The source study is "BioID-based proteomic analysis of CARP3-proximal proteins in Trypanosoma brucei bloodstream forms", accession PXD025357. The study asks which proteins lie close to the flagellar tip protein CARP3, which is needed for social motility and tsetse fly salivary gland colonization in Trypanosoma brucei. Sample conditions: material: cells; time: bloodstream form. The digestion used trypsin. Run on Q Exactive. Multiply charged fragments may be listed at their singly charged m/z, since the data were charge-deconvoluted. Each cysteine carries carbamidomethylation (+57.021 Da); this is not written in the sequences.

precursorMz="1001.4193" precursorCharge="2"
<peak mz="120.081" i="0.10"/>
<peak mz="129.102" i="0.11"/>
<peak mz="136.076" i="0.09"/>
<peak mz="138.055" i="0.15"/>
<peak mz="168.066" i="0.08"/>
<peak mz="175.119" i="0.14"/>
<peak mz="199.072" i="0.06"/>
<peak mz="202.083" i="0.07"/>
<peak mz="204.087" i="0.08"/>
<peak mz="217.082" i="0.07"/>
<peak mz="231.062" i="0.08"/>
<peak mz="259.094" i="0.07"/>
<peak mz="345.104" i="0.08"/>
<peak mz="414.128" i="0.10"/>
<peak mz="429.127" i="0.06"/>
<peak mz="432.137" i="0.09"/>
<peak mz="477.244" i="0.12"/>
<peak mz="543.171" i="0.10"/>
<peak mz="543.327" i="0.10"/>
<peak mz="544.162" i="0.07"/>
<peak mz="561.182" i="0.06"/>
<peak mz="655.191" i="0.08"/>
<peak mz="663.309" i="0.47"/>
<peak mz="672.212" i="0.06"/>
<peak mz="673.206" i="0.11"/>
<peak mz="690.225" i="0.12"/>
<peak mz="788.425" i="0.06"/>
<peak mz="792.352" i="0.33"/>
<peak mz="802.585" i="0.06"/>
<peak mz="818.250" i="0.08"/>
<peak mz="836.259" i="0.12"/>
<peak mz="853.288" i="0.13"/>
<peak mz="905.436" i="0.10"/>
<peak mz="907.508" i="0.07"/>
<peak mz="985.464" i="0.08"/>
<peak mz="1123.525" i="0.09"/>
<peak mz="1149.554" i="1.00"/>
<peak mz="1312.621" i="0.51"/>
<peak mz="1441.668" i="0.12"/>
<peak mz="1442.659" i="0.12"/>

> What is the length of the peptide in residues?
Peptide length = 17 residues.

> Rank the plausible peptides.
DDNSEEYFPIEGENSTR
Match confidence: firm, 99%
Lower-ranked matches: nothing close

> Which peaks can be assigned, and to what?
1149.554,y10
1312.621,y11
663.309,y6
792.352,y7
175.119,y1
853.288,b7
1442.659,y12 isotope
477.244,y4
836.259,b7-NH3
1441.668,y12
690.225,b6
673.206,b6-NH3
543.171,b5-H2O
905.436,y8
120.081,immonium F
414.128,b4-H2O
432.137,b4
136.076,immonium Y
345.104,b3
985.464,y9-NH3
231.062,b2
259.094,EE internal
544.162,b5-NH3
202.083,NS internal
217.082,SE internal
672.212,b6-H2O
561.182,b5
199.072,SE-H2O internal